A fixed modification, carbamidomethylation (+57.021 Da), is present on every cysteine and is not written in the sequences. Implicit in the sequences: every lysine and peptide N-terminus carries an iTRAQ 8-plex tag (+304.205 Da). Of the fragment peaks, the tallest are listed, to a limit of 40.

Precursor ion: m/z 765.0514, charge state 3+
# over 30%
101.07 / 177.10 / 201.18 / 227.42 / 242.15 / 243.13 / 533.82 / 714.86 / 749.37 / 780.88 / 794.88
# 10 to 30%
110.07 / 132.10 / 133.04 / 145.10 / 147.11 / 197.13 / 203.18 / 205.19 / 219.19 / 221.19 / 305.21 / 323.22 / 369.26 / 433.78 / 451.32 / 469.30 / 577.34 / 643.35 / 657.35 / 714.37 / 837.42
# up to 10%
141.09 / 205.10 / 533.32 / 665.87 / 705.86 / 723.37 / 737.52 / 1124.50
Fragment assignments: 132.10 -> y1 +L, 737.52 -> b1 +K, 369.26 -> b1^2+, 433.78 -> b2^2+ +E, 469.30 -> b3^2+ +A, 533.82 -> b4^2+ +E, 577.34 -> b5^2+ +S, 657.35 -> b6^2+ +C, 714.86 -> b7^2+ +D, 794.88 -> b8^2+ +C, 242.15 -> y2-H2O, 243.13 -> y2-NH3, 705.86 -> b7-H2O^2+, 101.07 -> immonium Q, 133.04 -> immonium C(cam)
Call: KEAESCDCLQGFQL
Reliability: confident
Error: -0.7 ppm
Backbone bonds with an ion: 9 of 13
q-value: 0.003
Neutral mass: 2292.132 Da
Cleavage: one end was not made by the enzyme
Residues whose order the peaks leave open: L9-Q13

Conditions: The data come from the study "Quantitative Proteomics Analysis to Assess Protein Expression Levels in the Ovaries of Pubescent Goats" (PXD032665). The sample analysed here came from Capra hircus. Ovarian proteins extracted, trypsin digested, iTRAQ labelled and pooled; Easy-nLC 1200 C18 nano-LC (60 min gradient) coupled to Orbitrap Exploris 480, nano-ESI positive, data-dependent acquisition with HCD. The sample: strain: Anhui white goat; material: ovary; itraq mix: prepubertal and pubertal ovaries. Cleaved with trypsin.